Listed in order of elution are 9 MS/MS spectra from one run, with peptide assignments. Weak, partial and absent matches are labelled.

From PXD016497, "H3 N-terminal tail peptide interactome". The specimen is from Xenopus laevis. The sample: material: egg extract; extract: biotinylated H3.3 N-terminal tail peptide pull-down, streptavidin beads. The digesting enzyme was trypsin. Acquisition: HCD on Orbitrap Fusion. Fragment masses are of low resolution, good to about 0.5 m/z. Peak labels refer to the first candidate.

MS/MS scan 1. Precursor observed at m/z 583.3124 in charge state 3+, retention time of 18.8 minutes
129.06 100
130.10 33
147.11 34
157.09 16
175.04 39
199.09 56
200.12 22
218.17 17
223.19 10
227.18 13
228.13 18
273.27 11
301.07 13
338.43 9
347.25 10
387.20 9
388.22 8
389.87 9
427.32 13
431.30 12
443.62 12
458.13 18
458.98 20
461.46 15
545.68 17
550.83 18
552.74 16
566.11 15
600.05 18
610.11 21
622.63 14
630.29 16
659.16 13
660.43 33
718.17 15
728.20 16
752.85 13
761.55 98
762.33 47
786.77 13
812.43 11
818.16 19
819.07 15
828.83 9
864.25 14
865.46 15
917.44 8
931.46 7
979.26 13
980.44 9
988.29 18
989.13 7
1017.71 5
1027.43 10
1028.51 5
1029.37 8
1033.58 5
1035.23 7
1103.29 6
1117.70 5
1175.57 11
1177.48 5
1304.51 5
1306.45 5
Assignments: 129.06 is y1-18, 147.11 is y1, 199.09 is a2, 218.17 is y2, 227.18 is b2, 347.25 is y3, 387.20 is b7^2, 545.68 is y14^3, 552.74 is y9^2, 660.43 is y11^2, 718.17 is y12^2, 761.55 is y13^2, 818.16 is y14^2
Best candidate: LLSDSEKRPFIDEAK - 0.99

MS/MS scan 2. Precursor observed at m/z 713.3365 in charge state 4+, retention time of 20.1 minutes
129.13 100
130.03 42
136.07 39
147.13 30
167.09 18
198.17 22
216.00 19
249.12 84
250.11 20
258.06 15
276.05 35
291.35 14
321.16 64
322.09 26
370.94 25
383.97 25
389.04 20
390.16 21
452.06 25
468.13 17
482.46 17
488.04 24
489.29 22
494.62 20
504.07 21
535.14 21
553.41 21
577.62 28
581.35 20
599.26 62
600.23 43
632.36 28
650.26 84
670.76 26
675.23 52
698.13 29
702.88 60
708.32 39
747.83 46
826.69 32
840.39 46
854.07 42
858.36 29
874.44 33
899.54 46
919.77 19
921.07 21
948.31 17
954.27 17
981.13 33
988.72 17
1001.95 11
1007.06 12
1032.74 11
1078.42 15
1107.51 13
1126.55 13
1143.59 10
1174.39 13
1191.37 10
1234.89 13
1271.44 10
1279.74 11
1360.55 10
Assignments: none made
Best candidate: unknown

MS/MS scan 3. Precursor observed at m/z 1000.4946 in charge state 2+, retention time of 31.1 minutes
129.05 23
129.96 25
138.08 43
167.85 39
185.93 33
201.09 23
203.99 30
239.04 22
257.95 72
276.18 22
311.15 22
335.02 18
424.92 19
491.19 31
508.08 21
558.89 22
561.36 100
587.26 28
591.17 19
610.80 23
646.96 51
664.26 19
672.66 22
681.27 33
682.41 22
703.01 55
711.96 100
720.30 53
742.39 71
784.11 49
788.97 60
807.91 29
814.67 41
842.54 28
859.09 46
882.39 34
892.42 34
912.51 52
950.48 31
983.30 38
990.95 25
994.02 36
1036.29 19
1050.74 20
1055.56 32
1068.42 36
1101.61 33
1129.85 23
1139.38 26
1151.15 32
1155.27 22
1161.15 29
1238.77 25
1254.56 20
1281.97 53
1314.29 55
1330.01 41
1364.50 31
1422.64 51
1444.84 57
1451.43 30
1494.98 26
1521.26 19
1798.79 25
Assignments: none made
Best candidate: no reliable match

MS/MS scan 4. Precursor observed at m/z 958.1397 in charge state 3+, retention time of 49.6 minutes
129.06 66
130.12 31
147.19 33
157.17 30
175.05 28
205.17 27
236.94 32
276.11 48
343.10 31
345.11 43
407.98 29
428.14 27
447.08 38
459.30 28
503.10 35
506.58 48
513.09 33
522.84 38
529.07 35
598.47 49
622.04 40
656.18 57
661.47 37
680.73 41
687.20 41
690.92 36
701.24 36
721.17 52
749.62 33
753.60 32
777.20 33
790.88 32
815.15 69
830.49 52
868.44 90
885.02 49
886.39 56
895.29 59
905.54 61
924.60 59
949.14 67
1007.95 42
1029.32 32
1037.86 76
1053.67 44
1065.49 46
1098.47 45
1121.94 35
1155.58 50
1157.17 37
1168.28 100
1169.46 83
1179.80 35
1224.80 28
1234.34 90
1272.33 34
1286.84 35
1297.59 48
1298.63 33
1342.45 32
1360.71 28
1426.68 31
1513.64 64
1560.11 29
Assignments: none made
Best candidate: unknown

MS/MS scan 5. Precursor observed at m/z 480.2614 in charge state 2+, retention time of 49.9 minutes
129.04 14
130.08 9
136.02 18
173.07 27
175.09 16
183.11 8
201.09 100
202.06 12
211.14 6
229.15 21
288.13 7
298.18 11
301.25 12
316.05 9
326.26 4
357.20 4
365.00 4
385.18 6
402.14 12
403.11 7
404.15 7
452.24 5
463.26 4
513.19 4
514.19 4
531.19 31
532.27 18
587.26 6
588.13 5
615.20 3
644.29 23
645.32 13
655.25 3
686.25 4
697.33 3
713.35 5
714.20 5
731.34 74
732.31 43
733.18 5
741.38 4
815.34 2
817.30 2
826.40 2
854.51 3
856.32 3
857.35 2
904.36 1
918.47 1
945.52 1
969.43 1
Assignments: 175.09 is y1, 201.09 is a2, 211.14 is b2-18, 229.15 is b2, 298.18 is b3-18, 316.05 is b3, 385.18 is y3-17, 402.14 is y3, 513.19 is y4-18, 531.19 is y4, 644.29 is y5, 645.32 is y5 13C, 655.25 is b6-17, 713.35 is y6-18, 731.34 is y6, 732.31 is y6 13C, 826.40 is y7-18
Best candidate: DLSIENLR - 0.98

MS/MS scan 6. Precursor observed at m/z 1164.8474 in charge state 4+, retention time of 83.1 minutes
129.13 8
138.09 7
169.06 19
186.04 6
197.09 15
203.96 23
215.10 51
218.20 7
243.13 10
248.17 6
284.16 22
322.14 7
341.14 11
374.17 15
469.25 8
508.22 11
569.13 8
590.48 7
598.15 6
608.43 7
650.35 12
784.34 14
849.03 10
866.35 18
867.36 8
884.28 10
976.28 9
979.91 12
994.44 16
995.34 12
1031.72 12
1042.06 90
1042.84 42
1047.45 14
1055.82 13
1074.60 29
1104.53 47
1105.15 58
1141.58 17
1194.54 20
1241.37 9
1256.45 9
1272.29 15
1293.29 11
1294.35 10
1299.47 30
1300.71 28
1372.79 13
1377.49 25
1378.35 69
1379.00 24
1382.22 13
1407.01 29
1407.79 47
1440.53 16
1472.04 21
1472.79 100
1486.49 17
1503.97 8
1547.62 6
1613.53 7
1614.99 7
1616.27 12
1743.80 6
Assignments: none made
Best candidate: unknown

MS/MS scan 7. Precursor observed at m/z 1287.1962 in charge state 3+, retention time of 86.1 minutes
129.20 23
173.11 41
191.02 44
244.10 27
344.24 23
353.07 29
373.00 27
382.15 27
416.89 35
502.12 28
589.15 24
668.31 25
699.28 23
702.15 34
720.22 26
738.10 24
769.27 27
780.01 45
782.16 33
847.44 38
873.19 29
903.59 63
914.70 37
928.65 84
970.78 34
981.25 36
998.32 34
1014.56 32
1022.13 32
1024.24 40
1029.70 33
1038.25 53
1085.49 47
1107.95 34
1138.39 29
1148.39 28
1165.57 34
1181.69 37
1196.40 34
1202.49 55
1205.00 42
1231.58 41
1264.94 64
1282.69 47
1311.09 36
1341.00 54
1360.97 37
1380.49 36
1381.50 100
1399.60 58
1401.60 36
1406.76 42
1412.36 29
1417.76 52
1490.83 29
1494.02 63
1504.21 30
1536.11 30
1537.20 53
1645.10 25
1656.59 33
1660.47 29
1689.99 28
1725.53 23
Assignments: none made
Best candidate: not identified

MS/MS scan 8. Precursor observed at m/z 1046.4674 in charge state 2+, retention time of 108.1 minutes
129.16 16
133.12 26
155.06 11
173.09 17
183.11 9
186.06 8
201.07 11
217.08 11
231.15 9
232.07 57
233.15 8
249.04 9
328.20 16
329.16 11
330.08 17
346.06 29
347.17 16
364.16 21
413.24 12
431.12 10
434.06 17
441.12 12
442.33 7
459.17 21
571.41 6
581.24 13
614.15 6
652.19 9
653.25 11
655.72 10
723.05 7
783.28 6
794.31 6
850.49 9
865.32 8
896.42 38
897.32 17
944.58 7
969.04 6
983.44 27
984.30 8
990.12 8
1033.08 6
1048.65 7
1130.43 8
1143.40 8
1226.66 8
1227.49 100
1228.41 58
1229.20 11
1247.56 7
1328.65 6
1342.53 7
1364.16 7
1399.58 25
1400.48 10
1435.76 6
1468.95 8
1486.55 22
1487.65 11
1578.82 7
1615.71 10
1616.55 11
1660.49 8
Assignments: none made
Best candidate: no peptide assigned

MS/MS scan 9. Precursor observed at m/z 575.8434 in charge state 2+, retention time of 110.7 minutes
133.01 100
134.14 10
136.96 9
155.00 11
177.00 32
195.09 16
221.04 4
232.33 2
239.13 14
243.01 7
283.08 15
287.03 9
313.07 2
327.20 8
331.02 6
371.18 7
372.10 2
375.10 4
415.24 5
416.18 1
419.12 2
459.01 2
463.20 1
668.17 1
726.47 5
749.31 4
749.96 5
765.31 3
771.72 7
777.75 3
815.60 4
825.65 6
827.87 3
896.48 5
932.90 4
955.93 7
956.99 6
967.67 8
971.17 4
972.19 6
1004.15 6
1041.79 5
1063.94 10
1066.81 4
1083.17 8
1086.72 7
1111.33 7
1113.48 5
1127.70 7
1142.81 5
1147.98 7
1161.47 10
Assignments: none made
Best candidate: none found